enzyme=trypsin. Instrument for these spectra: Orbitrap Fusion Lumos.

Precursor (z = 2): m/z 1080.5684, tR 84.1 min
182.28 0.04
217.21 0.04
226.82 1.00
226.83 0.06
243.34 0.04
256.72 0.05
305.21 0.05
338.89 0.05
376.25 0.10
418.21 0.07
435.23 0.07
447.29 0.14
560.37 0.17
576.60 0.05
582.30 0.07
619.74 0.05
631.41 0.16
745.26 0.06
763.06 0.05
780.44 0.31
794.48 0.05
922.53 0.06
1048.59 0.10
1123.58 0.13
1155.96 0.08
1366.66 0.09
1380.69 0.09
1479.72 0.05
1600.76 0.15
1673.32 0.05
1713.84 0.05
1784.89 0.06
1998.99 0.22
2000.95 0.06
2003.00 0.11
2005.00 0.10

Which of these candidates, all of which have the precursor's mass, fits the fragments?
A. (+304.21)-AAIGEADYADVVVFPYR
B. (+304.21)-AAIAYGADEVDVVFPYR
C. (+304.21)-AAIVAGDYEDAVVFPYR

B; (+304.21)-AAIAYGADEVDVVFPYR. How many b and y ions does each candidate match? 10 for A, 15 for B and 10 for C.

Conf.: 99%
Fragment matches: 435.23 = y3, 582.30 = y4, 780.44 = y6, 1123.58 = y9, 1366.66 = y12, 1600.76 = y14, 1713.84 = y15, 1784.89 = y16, 376.25 = b1, 447.29 = b2, 560.37 = b3, 631.41 = b4, 794.48 = b5, 922.53 = b7, 1380.69 = b11, 418.21 = y3-NH3, 305.21 = intact tag